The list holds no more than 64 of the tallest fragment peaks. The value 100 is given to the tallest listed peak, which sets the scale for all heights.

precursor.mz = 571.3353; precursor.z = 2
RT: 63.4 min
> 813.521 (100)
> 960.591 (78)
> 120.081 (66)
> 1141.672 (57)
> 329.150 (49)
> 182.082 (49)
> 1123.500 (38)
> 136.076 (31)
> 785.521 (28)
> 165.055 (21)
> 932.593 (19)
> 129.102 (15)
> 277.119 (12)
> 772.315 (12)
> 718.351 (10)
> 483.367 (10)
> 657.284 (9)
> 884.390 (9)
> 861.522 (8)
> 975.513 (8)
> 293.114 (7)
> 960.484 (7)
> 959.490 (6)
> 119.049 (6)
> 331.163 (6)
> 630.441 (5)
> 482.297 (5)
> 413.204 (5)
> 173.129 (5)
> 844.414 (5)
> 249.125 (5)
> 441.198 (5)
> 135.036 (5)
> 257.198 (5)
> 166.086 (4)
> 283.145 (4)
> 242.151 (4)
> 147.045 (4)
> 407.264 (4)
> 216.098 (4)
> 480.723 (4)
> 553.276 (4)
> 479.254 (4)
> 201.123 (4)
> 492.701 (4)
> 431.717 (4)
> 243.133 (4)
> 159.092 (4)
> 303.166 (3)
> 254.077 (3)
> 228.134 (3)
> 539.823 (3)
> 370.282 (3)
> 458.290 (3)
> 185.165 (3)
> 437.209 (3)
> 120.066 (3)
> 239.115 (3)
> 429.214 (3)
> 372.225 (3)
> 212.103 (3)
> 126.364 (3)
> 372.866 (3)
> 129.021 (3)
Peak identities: 182.082 y1, 329.150 y2, 257.198 b2, 370.282 b3, 483.367 b4, 813.521 b8, 407.264 b8++, 960.591 b9, 785.521 a8, 932.593 a9, 1141.672 parent, 173.129 LS-CO internal, 201.123 LS internal, 331.163 SSGV internal, 120.081 Imm-F, 136.076 Imm-Y
Assignment: KKILSSGVFY (prob. 99%)
Formula: C55H88N12O14 | Calculated monoisotopic mass: 1140.6543 Da | Precursor mass error: +1.5 ppm | Share of listed intensity explained: 63% | Cleavages seen: 5 of 9 | From protein: Synaptojanin-2 (SYNJ2, O15056) | Precursor neutral mass: 1140.656 Da | Order taken from the database: S5-V8

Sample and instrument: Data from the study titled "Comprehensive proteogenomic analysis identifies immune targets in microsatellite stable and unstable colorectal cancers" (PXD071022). The biological material was derived from Homo sapiens. Sample details: material: primary tumor tissue (colon); clinical group: colorectal adenocarcinoma; extract: HLA class I peptides (W6/32 immunoprecipitation). Take into account that no protease digestion was applied to these peptides. Acquired on Orbitrap Ascend.